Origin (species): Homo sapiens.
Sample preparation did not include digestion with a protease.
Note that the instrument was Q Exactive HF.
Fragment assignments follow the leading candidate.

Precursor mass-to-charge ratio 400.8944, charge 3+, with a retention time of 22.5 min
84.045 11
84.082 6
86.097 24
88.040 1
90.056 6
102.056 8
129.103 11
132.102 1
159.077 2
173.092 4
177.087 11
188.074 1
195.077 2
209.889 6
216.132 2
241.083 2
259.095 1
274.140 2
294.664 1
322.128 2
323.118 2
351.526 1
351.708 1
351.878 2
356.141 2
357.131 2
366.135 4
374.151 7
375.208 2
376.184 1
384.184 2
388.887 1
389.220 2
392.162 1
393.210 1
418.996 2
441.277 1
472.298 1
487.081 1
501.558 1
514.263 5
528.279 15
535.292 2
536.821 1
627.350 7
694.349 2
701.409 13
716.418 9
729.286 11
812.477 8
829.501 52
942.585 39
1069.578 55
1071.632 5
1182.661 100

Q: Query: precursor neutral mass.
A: The calculation (m/z − 1.00728) × 3 returns 1199.661 Da.

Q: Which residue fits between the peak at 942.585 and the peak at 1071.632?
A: Taking the difference yields 129.047, in agreement with glutamate (E), residue mass 129.043.

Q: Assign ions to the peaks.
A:
y1 +L: 132.102
y5: 701.409
y6 +K: 829.501
y7 +I: 942.585
y8 +E: 1071.632
b2 +EE: 259.095
b6++: 393.210
b8 +QR: 1069.578
b8++: 535.292
y4-NH3: 528.279
y6-NH3: 812.477
b2-H2O: 241.083
a1: 102.056
immonium E-H2O: 84.045
immonium K-NH3: 84.082
immonium L/I: 86.097

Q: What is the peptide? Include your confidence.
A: EEIKREQRL
ID confidence: 98%

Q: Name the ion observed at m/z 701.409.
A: For m/z 701.409, the assignment is y5: the last 5 residues (REQRL), charge 1+.